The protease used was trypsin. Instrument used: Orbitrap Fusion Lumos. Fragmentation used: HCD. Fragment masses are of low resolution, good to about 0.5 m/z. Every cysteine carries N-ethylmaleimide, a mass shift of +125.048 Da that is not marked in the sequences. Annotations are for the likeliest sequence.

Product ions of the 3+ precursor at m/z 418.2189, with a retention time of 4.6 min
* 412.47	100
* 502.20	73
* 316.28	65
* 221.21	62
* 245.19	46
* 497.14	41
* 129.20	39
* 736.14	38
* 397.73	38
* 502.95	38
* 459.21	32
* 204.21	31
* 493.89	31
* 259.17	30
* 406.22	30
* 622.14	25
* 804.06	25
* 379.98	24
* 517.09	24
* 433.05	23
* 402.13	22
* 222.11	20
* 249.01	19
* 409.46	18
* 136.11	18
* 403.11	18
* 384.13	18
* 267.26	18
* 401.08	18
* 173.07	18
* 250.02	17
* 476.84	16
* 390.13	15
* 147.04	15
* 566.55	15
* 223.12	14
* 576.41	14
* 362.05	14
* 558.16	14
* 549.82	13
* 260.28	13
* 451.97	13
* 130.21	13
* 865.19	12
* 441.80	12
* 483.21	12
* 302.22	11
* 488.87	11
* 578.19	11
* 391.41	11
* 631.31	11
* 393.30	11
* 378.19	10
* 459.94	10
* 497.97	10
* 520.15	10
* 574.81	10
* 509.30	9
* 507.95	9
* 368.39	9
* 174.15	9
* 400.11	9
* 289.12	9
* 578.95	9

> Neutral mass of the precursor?
From (m/z − 1.00728) × 3 we get 1251.635 Da.

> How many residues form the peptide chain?
Its length is 10 residues.

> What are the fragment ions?
147.04 → y1+
259.17 → b4++
316.28 → b5++
362.05 → b3-H2O+
379.98 → b3+
397.73 → b6++
433.05 → b7++
459.21 → y4+
493.89 → y8++
497.14 → b8++
517.09 → b4+
558.16 → y9++
622.14 → y5+
736.14 → y6+
865.19 → b7+

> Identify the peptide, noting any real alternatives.
HEIHNYAQIK, probability 99%

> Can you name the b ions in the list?
b3, b4, b5, b6, b7 and b8.

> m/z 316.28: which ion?
mz=316.28; ion=b5++; description=the first 5 residues (HEIHN), charge 2+

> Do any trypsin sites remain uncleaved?
No missed sites.

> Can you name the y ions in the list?
y1, y4, y5, y6, y8 and y9.